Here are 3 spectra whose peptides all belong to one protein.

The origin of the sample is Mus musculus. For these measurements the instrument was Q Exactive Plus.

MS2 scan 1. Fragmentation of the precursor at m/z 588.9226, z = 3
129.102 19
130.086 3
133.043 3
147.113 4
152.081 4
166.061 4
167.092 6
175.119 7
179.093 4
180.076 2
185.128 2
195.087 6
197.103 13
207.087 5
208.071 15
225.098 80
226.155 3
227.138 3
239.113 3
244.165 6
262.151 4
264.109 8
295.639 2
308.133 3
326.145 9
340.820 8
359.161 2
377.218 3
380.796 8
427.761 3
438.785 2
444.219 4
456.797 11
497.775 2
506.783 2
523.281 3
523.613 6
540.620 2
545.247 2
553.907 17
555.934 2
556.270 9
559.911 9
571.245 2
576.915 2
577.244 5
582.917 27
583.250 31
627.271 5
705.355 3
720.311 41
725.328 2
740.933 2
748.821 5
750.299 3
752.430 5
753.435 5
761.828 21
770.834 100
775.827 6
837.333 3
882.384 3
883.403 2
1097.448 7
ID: SHTGERPYSC(+57.02)PTC(+57.02)GR
Conf.: 99%
Interpreted peaks:
mz,ion
175.12,y1
295.64,y5++
750.30,y6
837.33,y7
1097.45,y9
720.31,y12++
770.83,y13++
559.91,y14+++
225.10,b2
326.15,b3
761.83,y13-H2O++
207.09,b2-H2O
308.13,b3-H2O
197.10,a2
582.92,parent-H2O+++
583.25,parent-NH3+++
239.11,int HT
444.22,int TGER
133.04,imm C(cam)

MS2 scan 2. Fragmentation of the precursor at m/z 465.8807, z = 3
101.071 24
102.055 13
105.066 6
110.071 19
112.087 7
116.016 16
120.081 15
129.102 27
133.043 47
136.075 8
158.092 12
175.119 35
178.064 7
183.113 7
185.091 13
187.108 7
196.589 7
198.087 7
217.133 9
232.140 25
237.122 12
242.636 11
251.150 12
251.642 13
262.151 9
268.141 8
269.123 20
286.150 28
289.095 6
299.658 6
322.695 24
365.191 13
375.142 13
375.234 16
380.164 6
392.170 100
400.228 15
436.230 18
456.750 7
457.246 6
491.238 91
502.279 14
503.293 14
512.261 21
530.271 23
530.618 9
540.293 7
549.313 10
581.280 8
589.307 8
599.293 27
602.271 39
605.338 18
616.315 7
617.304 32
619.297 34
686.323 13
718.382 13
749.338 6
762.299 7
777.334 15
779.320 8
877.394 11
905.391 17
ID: ERPFSC(+57.02)QVC(+57.02)GR
Conf.: 99%
Interpreted peaks:
mz,ion
175.12,y1
232.14,y2
392.17,y3
196.59,y3++
491.24,y4
619.30,y5
779.32,y6
286.15,b2
530.27,b4
617.30,b5
777.33,b6
905.39,b7
158.09,y1-NH3
375.14,y3-NH3
602.27,y5-NH3
762.30,y6-NH3
268.14,b2-H2O
269.12,b2-NH3
365.19,b3-H2O
512.26,b4-H2O
599.29,b5-H2O
380.16,b6-H2O++
102.06,a1
502.28,a4
589.31,a5
749.34,a6
877.39,a7
289.10,int C(+57.02)Q
101.07,imm Q
112.09,imm R-NH3
120.08,imm F
133.04,imm C(cam)

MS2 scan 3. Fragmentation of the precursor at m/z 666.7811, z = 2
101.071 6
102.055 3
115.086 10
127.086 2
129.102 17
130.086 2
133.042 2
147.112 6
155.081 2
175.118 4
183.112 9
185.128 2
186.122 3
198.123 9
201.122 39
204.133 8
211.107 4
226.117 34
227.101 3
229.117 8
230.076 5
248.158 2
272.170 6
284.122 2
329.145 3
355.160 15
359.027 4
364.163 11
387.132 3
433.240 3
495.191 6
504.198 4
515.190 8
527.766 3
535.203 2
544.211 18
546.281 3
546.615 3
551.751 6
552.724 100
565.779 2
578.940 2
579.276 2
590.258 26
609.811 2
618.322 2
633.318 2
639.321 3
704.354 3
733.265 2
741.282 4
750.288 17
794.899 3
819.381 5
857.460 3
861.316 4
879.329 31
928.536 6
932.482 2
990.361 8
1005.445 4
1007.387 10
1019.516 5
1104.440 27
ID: EVPQEC(+57.02)PEC(+57.02)GK
Conf.: 99%
Interpreted peaks:
mz,ion
147.11,y1
204.13,y2
364.16,y3
590.26,y5
750.29,y6
879.33,y7
1007.39,y8
504.20,y8++
1104.44,y9
552.72,y9++
229.12,b2
129.10,y1-H2O
130.09,y1-NH3
186.12,y2-H2O
733.27,y6-NH3
861.32,y7-H2O
990.36,y8-NH3
495.19,y8-H2O++
544.21,y9-NH3++
211.11,b2-H2O
102.06,a1
201.12,a2
198.12,int PQ-CO
226.12,int PQ
227.10,int PE
355.16,int PQE
387.13,int EC(+57.02)P
515.19,int PQEC(+57.02)
741.28,int PQEC(+57.02)PE
101.07,imm Q
133.04,imm C(cam)

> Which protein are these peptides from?
Zinc finger and SCAN domain-containing protein 10 (Zscan10, Q3URR7).

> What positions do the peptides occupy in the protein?
ERPFSCQVCGR (550-560), SHTGERPYSCPTCGR (686-700), EVPQECPECGK (723-733).

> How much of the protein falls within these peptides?
37/782 residues (5%).